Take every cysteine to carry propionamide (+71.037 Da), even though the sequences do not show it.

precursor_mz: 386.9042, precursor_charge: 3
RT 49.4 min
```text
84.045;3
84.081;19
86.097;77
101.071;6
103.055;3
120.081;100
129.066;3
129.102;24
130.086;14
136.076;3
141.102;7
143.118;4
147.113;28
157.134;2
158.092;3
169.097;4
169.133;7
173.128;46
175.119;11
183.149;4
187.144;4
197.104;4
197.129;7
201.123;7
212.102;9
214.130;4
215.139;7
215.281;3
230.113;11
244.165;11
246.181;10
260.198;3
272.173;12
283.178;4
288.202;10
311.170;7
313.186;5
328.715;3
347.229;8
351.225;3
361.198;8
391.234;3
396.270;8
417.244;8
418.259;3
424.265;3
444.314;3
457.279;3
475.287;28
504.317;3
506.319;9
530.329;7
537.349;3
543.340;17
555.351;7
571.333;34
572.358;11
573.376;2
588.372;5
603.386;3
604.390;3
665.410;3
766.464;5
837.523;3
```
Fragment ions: 84.081 immonium K-NH3, 86.097 immonium L/I, 101.071 int. GA-CO, 120.081 immonium F, 129.066 int. GA, 129.102 y1-H2O+, 130.086 y1-NH3+, 147.113 y1+, 201.123 y4-NH3++, 212.102 int. GAT-H2O, 214.130 int. GR, 230.113 int. GAT, 246.181 y2+, 347.229 y3+, 361.198 b3+, 418.259 y4+, 424.265 int. GRPL, 457.279 y5-H2O+, 475.287 y5+, 506.319 y10++, 543.340 a5+, 571.333 b5+, 588.372 y6+
Peptide call: FGRPLLGATVK
Certainty: 0.99
Molecular formula: C54H91N15O13
Monoisotopic mass: 1157.6921 Da
Precursor mass error: -1.1 ppm
Share of listed intensity explained: 63%
Backbone bonds with an ion: 8 of 10
Measured neutral mass: 1157.691 Da

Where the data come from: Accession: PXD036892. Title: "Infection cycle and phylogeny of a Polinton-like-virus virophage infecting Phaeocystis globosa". Viral lysates: SDS lysis, SDS-PAGE and in-gel trypsin digestion, 60 min gradient. Cells: SDS lysis, bead beating and sonication, S-Trap in-solution trypsin digestion, 120 min gradient. Nano-LC-MS/MS on Q Exactive Plus or HF, positive mode, data-dependent HCD. Conditions of this sample: method: Q Exactive HF. Digest: trypsin. Precursors were fragmented using HCD.